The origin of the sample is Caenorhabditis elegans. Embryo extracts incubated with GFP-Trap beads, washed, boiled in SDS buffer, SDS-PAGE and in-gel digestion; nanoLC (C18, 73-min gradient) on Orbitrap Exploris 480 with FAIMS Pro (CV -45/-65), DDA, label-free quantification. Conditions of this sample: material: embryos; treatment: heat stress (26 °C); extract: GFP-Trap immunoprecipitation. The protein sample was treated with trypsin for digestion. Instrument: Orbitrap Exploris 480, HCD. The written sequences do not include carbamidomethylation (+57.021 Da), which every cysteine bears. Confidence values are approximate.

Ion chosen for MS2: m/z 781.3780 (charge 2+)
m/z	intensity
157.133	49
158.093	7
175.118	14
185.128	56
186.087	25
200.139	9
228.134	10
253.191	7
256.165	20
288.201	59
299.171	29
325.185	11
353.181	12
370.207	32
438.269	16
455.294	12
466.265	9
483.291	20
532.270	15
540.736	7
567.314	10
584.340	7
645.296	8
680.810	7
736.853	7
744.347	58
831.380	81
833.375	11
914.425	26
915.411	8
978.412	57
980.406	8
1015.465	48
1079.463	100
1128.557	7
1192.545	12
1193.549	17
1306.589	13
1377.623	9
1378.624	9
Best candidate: ALANLTM(ox)SPDEDLR (confident)
Calculated mass: 1560.7454 Da
Backbone bonds with an ion: 10 of 13
Protein's organism: Caenorhabditis elegans
Order taken from the database: A1-L2, P9-D10, E11-D12
Labelled peaks: 157.133 [a2] | 158.093 [y1-NH3] | 175.118 [y1] | 185.128 [b2] | 186.087 [int(AN)] | 200.139 [int(NL-CO)] | 228.134 [int(NL)] | 256.165 [b3] | 288.201 [y2] | 299.171 [int(LAN)] | 353.181 [b4-NH3] | 370.207 [b4] | 455.294 [a5] | 466.265 [b5-NH3] | 483.291 [b5] | 532.270 [y4] | 567.314 [b6-NH3] | 584.340 [b6] | 680.810 [y12-NH3(2+)] | 736.853 [y13-H2O(2+)] | 744.347 [y6] | 831.380 [y7] | 978.412 [y8] | 1015.465 [y9-CH4SO] | 1079.463 [y9] | 1192.545 [y10] | 1193.549 [y10+i] | 1306.589 [y11] | 1377.623 [y12] | 1378.624 [y12+i]